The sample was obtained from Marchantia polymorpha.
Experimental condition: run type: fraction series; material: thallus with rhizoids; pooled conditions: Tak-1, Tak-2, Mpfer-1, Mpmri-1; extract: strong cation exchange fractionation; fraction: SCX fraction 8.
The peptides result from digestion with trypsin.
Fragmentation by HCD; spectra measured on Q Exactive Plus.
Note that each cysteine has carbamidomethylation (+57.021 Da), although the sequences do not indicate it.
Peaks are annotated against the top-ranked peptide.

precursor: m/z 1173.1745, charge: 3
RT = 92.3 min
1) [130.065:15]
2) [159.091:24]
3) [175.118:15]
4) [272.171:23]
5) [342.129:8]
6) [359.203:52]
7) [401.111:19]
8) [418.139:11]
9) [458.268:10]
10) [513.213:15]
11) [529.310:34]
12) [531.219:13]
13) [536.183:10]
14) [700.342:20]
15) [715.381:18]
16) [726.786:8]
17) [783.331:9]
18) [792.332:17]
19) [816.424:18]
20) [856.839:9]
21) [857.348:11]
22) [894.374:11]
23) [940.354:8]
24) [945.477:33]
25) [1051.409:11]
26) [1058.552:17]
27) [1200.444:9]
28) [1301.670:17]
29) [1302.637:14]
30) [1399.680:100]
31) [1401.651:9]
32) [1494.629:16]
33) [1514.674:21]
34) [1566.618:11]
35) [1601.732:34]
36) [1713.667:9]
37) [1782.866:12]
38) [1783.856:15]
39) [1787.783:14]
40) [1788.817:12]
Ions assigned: 175.118 = y1 | 272.171 = y2 | 359.203 = y3 | 458.268 = y4 | 529.310 = y5 | 715.381 = y6 | 816.424 = y7 | 945.477 = y8 | 1058.552 = y9 | 1302.637 = y11 | 1399.680 = y12 | 700.342 = y12²⁺ | 1601.732 = y14 | 418.139 = b3 | 531.219 = b4 | 894.374 = b7 | 792.332 = b13²⁺ | 401.111 = b3-NH3 | 513.213 = b4-H2O | 726.786 = b12-H2O²⁺ | 1566.618 = b13-NH3 | 783.331 = b13-H2O²⁺ | 1713.667 = b14-NH3 | 856.839 = b14-H2O²⁺ | 857.348 = b14-NH3²⁺ | 1051.409 = b17-NH3²⁺ | 342.129 = int DPE | 536.183 = int CDLM(ox) | 159.091 = immonium W
Putative IDs:
1. QCEIPHEGPFCDLM(ox)WSDPEDIETWAVSPR (confidence 0.99)
Chemical formula: C153H221N39O51S3; Monoisotopic mass: 3516.5061 Da; Explained intensity: 80%; Bonds covered: 16 of 28; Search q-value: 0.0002; Protein: Serine/threonine-protein phosphatase (AXG93_3218s1140, A0A176WJC1); Position in protein: 179-207; Organism: Marchantia polymorpha; Measured neutral mass: 3516.502 Da; Order not fixed by the main ion series: Q1-E3, P5-E7, G8-L13, M14-W15, S16-D17, E19-D20